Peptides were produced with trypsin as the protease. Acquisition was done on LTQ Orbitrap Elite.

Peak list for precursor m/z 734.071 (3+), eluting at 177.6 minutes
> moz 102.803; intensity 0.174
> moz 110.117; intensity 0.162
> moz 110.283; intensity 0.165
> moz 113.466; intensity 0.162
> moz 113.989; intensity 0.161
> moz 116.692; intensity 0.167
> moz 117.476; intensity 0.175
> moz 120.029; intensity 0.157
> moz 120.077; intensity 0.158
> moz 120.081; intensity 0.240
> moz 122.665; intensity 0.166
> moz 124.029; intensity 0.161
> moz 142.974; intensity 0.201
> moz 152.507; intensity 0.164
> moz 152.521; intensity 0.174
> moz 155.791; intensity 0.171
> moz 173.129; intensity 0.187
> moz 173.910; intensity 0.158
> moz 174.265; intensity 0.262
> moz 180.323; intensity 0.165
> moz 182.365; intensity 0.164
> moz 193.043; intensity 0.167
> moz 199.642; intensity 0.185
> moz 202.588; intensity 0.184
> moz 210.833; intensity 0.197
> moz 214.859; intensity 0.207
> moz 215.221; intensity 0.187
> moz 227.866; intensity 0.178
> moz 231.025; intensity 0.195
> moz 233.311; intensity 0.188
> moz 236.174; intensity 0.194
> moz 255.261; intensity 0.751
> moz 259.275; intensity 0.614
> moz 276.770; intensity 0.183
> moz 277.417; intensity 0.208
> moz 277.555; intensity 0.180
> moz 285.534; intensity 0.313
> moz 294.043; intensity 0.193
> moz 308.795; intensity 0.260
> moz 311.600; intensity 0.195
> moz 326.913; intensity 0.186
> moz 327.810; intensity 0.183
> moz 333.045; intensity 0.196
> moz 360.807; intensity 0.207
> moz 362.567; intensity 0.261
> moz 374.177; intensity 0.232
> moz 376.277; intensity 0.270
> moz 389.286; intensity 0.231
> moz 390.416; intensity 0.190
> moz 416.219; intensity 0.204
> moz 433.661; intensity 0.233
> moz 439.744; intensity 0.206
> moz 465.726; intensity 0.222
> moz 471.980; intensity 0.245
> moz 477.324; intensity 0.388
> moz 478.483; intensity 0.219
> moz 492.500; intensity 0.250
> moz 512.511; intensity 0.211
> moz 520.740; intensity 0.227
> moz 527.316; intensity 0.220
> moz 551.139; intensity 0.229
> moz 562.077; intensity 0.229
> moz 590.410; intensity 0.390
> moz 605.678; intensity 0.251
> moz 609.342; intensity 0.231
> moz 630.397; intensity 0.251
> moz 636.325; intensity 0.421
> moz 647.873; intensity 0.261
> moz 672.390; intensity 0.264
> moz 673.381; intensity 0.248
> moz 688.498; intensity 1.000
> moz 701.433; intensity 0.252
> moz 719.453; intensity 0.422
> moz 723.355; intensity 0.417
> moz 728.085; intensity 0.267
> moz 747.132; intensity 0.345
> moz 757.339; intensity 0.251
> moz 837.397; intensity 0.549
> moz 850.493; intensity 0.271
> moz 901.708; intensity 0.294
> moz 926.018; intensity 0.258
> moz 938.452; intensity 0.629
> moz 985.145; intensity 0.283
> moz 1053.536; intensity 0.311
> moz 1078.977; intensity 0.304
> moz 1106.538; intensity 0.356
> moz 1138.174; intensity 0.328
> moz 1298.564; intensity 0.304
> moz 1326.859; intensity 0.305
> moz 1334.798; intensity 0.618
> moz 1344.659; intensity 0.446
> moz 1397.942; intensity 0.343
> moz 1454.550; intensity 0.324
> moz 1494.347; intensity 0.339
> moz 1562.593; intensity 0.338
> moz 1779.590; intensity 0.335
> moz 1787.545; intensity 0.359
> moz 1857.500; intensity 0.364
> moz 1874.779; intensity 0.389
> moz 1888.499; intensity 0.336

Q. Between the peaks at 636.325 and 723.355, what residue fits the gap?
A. The spacing comes out at 87.030. That corresponds to serine (S), residue mass 87.032.

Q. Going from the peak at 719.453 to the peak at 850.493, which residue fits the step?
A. Gap: 131.040 | Match: methionine (M) | Residue mass: 131.040

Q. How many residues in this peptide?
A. Its length is 15 residues.

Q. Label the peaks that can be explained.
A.
y2: 477.324
y3: 590.410
b3: 636.325
y4: 719.453
b4: 723.355
b5: 837.397
y5: 850.493
b6: 938.452
b8-H2O: 1106.538

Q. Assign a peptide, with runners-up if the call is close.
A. [TMT6plex]-EYNSNTVSLLMELK[TMT6plex]T
ID confidence: very strong

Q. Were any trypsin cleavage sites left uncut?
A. 1 missed, following K14.

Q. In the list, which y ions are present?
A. y2, y3, y4 and y5.